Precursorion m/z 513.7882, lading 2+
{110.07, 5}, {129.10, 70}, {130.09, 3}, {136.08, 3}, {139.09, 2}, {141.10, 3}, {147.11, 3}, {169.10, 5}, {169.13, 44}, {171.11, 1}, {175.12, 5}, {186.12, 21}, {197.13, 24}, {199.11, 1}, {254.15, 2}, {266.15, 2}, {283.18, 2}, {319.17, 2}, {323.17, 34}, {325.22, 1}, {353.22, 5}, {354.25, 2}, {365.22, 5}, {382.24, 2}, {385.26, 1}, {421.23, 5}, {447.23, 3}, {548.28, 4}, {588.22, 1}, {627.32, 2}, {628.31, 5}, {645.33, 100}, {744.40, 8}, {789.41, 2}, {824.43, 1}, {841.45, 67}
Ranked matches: {"GKPVPTQGSR": "near certain"}
Mods: none | Molecular formula: C43H75N15O14 | Calculated mass: 1025.5618 Da | Mass error: +0.1 ppm | Explained intensity: 77% | Bonds covered: 7 of 9 | Precursor neutral mass: 1025.562 Da | Order not shown by the fragments: G1-K2, G8-S9
Annotated peaks: {"169.10": "b2-NH3", "169.13": "internal-PV-CO", "171.11": "internal-PT-CO", "175.12": "y1", "186.12": "b2", "197.13": "internal-PV", "199.11": "internal-PT", "266.15": "b3-NH3", "283.18": "b3", "319.17": "y3", "323.17": "y6^2", "325.22": "internal-KPV", "354.25": "a4", "365.22": "b4-NH3", "382.24": "b4", "421.23": "y8^2", "447.23": "y4", "548.28": "y5", "627.32": "y6-H2O", "628.31": "y6-NH3", "645.33": "y6", "744.40": "y7", "824.43": "y8-NH3", "841.45": "y8"}

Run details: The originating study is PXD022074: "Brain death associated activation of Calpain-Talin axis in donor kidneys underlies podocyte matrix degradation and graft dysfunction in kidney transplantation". The sample was taken from Homo sapiens. Experimental condition: run type: fraction series; material: kidney cortex biopsy, pooled; fraction: gel slice 14. Digestion protease: trypsin. Data acquired on Q Exactive HF.